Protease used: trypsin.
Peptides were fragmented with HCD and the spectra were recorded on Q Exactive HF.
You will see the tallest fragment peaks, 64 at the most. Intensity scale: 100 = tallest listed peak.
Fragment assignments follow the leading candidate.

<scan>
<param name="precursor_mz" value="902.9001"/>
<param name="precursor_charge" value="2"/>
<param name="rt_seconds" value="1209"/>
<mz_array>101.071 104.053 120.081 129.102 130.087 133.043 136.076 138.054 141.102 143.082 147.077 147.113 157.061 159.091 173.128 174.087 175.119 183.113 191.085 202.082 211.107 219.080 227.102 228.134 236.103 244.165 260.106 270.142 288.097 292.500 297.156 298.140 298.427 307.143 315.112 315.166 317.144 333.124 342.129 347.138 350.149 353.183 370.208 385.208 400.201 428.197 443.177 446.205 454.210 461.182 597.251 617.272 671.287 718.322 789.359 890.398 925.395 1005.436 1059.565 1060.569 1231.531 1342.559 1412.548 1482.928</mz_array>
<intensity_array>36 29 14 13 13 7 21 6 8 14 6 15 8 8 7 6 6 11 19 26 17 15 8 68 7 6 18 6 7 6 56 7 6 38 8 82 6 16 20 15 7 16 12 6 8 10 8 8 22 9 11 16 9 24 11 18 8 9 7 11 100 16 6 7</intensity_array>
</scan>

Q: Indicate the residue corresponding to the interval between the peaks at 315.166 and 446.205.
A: Gap of 131.039 observed, consistent with residue mass 131.040 for methionine (M).

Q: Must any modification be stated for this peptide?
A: Yes. Reportable: carbamidomethylation on C14.

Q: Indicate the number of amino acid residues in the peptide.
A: The peptide has 15 residues.

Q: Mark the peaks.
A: y1 +K at 147.11, y2 +C[Carbamidomethyl] at 307.14, y3 +F at 454.21, y4 +Y at 617.27, y5 +T at 718.32, y6 +A at 789.36, y7 +T at 890.40, y8 +D at 1005.44, y10 +PE at 1231.53, b2 +IN at 228.13, b3 +S at 315.17, b4 +M at 446.21, y1-H2O at 129.10, y1-NH3 at 130.09, y11-NH3 at 1342.56, y11-H2O(2+) at 671.29, b2-NH3 at 211.11, b3-H2O at 297.16, b3-NH3 at 298.14, b4-H2O at 428.20, internal NS-CO at 174.09, internal SM-CO at 191.09, internal NS at 202.08, internal SM at 219.08, internal PE at 227.10, internal MQ at 260.11, internal NSM-H2O at 315.11, internal NSM at 333.12, internal PED at 342.13, internal SMQ at 347.14, internal PEDT at 443.18, internal NSMQ at 461.18, imm(Q) at 101.07, imm(M) at 104.05, imm(F) at 120.08, imm(C(cam)) at 133.04, imm(Y) at 136.08

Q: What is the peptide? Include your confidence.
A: INSMQPEDTATYFC[Carbamidomethyl]K
Confidence: 99%

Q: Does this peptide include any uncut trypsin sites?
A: None present.

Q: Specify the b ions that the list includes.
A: b2, b3 and b4.

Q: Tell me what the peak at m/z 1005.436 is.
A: The peak at m/z 1005.436 comes from y8, that is, the last 8 residues (DTATYFCK), charge 1+.

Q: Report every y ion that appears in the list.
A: y1, y2, y3, y4, y5, y6, y7, y8 and y10.